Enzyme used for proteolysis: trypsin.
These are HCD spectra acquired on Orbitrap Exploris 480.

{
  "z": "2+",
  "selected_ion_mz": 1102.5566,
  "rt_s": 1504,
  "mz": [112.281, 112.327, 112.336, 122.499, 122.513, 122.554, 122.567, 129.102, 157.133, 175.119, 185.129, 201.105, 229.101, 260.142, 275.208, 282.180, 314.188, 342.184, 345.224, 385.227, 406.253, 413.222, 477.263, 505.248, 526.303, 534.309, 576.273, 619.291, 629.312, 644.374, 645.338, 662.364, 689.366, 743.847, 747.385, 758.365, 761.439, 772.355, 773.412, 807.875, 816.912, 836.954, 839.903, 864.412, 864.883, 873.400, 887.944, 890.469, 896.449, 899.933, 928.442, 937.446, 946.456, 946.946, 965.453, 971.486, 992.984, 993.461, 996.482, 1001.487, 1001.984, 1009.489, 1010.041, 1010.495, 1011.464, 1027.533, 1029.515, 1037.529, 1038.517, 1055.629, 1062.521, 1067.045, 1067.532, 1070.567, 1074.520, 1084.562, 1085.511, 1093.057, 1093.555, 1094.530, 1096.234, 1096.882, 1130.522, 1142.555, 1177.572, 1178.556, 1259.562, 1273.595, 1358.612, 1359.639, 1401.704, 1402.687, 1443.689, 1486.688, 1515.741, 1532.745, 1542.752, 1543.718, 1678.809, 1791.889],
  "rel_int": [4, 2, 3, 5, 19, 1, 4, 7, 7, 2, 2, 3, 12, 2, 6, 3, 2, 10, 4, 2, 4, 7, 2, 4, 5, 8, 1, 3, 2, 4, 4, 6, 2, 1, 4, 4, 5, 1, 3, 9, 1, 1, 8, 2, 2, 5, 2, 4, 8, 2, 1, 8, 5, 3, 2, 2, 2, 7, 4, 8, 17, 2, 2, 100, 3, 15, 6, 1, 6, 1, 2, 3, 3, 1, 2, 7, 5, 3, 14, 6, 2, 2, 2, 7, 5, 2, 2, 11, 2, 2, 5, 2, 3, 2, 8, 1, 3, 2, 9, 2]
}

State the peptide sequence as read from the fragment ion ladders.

The neutral mass is 2203.099 Da for the 2+ precursor at m/z 1102.5566.

The y-ion series, read from the C-terminus, with a start of 19.018 (water plus a proton):
y2 275.208: +256.190 = a mass that would fit K + K
y3 406.253: +131.045 = M
y(n) 534.309: +128.056 = a gap consistent with Q, or A + G
y(n) 662.364: +128.055 = Q
y(n) 761.439: +99.075 = V
y(n) 890.469: +129.030 = E
y(n) 1027.533: +137.064 = H
y(n) 1142.555: +115.022 = D
y(n) 1273.595: +131.040 = M
y(n) 1401.704: +128.109 = K
y(n) 1515.741: +114.037 = N
y(n) 1678.809: +163.068 = Y
y(n) 1791.889: +113.080 = L/I
Between the last y ion and the whole peptide (MH+): 412.22 = a gap of unknown composition

For the b series, read from the N-terminus and start from a proton (1.007):
b2 185.129: +184.122 = a gap consistent with A + L/I
b3 282.180: +97.051 = P
b4 413.222: +131.042 = M
b5 526.303: +113.081 = L/I
b6 689.366: +163.063 = Y
b(n) 1177.572: +488.206 = a gap of unknown composition
b(n) 1443.689: +266.117 = a gap consistent with E + H
b(n) 1542.752: +99.063 = V

That gives {184.122}PMLYNKMDHEVQ{128.056}M{256.190}; these steps do not settle the rest. L is written for L/I.

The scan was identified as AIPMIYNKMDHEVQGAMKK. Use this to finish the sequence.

AI accounts for the 184.122 gap (calc. 184.121).
GA accounts for the 128.056 gap (calc. 128.059).
KK accounts for the 256.190 gap (calc. 256.190).
Peptide mass: 2203.095 Da (calculated).

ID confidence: secure, 99%
Assigned peaks: 1010.495: y17++ | 1001.984: y17-NH3++ | 1027.533: y9 | 1093.555: parent-H2O++ | 229.101: internal PM | 1273.595: y11 | 342.184: internal IPM | 1678.809: y14 | 1001.487: y17-H2O++ | 534.309: y5 | 896.449: y15++ | 1515.741: y13 | 839.903: y14++ | 413.222: b4 | 157.133: a2 | 1142.555: y10 | 129.102: y1-H2O | 1029.515: b18++ | 662.364: y6 | 275.208: y2 | 761.439: y7 | 1177.572: b10 | 526.303: b5 | 1401.704: y12 | 406.253: y3 | 890.469: y8 | 645.338: y6-NH3 | 747.385: internal PMIYNK | 758.365: y13++ | 505.248: internal PMIY | 201.105: internal PM-CO | 1067.045: y18++ | 1542.752: b13 | 282.180: b3 | 1443.689: b12 | 619.291: internal PMIYN | 260.142: internal KM | 185.129: b2 | 1791.889: y15 | 689.366: b6 | 965.453: b17++ | 887.944: y15-NH3++ | 899.933: b16++ | 864.412: b15++ | 385.227: a4